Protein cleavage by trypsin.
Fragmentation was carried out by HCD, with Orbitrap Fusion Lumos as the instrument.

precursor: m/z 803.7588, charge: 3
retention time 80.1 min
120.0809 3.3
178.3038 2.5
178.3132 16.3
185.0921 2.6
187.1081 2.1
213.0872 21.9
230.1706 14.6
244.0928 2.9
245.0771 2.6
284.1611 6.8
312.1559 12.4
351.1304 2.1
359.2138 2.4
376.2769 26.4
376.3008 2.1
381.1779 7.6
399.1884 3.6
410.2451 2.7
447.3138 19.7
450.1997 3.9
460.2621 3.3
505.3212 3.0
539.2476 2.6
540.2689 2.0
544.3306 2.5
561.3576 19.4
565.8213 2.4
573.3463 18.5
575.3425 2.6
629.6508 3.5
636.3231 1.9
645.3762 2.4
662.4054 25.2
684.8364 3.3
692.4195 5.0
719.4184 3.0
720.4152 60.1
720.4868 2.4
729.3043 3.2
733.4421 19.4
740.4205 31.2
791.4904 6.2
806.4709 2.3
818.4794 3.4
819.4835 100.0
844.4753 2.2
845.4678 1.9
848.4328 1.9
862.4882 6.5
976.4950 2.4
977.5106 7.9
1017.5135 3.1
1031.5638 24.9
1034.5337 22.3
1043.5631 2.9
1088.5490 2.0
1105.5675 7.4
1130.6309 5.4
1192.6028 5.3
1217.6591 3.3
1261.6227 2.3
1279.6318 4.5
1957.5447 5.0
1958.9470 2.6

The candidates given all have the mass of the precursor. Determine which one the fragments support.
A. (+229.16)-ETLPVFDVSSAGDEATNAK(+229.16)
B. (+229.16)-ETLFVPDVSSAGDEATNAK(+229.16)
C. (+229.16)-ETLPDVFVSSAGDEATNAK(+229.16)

The answer is B, (+229.16)-ETLFVPDVSSAGDEATNAK(+229.16).

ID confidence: very strong
Assigned peaks:
376.2769  y1
447.3138  y2
561.3576  y3
662.4054  y4
733.4421  y5
862.4882  y6
977.5106  y7
1034.5337  y8
1105.5675  y9
1192.6028  y10
1279.6318  y11
359.2138  b1
460.2621  b2
573.3463  b3
720.4152  b4
819.4835  b5
1031.5638  b7
1130.6309  b8
1217.6591  b9
544.3306  y3-NH3
645.3762  y4-NH3
844.4753  y6-H2O
1017.5135  y8-NH3
1088.5490  y9-NH3
1261.6227  y11-H2O
692.4195  a4
791.4904  a5
185.0921  int PD-CO
187.1081  int VS
213.0872  int PD
244.0928  int AGD
245.0771  int DE
312.1559  int VPD
399.1884  int PDVS
120.0809  imm(F)
230.1706  intact tag